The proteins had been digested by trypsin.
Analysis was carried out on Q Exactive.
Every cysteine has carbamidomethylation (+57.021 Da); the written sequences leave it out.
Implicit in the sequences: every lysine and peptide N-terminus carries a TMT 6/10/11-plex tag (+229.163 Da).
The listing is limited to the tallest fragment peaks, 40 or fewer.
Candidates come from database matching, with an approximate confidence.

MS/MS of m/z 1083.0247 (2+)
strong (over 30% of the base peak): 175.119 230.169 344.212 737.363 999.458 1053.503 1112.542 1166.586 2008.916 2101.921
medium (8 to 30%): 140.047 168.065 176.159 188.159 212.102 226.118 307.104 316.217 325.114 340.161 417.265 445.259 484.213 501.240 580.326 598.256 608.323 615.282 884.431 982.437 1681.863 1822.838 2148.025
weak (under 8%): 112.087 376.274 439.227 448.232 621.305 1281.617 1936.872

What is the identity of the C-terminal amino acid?
That is arginine (R).

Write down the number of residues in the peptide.
Length: 16 residues.

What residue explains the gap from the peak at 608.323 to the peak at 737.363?
Taking the difference yields 129.040, in agreement with glutamate (E), residue mass 129.043.

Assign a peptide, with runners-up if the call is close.
NTYEFDIPQNVNPNDR (confidence 0.99)

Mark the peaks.
imm(R-NH3) = 112.087, y1 = 175.119, int NP = 212.102, int PQ = 226.118, tag ion = 230.169, a1 = 316.217, int PQN = 340.161, b1 = 344.212, a2 = 417.265, int PQNV = 439.227, b2 = 445.259, y4-NH3 = 484.213, y4 = 501.240, a3 = 580.326, y5-NH3 = 598.256, b3 = 608.323, y5 = 615.282, b4 = 737.363, b5 = 884.431, b6-NH3 = 982.437, b6 = 999.458, y9 = 1053.503, b7 = 1112.542, y10 = 1166.586, y11 = 1281.617

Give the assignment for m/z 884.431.
m/z 884.431 represents b5, namely the first 5 residues (NTYEF), charge 1+.

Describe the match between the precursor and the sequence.
The theoretical value, m/z 1083.0267, yields a relative error of -1.8 ppm.